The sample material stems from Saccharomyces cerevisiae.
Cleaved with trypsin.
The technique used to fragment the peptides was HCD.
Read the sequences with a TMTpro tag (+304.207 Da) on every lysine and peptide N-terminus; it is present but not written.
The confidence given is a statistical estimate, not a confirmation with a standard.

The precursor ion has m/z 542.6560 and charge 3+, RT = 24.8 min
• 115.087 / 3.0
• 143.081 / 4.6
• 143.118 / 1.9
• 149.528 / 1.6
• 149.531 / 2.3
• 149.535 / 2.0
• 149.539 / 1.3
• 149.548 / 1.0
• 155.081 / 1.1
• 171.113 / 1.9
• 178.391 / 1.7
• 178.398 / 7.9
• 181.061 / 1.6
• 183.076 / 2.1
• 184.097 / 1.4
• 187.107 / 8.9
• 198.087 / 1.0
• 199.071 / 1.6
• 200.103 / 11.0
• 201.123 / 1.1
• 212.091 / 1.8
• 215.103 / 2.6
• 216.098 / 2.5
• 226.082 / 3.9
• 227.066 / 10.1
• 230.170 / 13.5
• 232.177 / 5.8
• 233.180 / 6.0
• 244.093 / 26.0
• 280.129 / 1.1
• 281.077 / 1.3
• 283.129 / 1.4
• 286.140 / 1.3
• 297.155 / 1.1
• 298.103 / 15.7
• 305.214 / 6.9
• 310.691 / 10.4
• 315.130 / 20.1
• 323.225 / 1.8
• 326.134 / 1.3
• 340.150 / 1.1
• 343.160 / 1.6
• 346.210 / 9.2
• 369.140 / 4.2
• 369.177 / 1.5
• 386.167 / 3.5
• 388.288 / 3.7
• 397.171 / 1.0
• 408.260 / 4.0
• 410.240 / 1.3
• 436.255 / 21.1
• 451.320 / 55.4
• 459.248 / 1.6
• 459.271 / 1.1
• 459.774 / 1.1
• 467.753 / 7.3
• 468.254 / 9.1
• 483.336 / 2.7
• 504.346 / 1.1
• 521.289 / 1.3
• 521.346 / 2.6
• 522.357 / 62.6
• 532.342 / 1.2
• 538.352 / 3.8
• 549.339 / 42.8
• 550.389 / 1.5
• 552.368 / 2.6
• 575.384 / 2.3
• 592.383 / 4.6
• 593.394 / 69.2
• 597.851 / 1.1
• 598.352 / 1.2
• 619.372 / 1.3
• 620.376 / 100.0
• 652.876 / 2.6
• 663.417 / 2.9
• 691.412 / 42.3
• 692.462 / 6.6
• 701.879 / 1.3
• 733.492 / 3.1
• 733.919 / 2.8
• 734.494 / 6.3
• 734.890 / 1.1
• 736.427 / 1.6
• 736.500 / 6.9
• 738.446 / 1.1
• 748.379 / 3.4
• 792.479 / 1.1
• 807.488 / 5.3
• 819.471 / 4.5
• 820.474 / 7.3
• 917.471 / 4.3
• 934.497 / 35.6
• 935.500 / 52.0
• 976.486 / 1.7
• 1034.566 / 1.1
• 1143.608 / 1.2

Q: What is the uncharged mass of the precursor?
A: First m/z − 1.00728, then × 3: 1624.946 Da.

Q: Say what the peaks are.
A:
115.087 internal AA-28
143.081 internal AA
143.118 internal VA-28
171.113 internal VA
187.107 internal DV-28
200.103 internal AQ
215.103 internal DV
216.098 internal QD-28
244.093 internal QD
286.140 internal DVA
305.214 intact tag
315.130 internal AQD
343.160 internal QDV
386.167 internal AAQD
408.260 a1
436.255 b1
451.320 y1
459.271 y6-18^2+
459.774 y6-18^2+ iso1
504.346 y2-18
521.346 a2
522.357 y2
549.339 b2
575.384 y3-18
592.383 a3
593.394 y3
620.376 b3
663.417 a4
691.412 b4
692.462 y4
807.488 y5
819.471 b5
917.471 b6-17
934.497 b6

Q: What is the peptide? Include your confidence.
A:
1. MLAAQDVAAK (very strong, 99%)

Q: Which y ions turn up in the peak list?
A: y1, y2, y3, y4 and y5.

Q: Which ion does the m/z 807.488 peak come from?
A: What appears at m/z 807.488 is y5, namely the last 5 residues (DVAAK), charge 1+.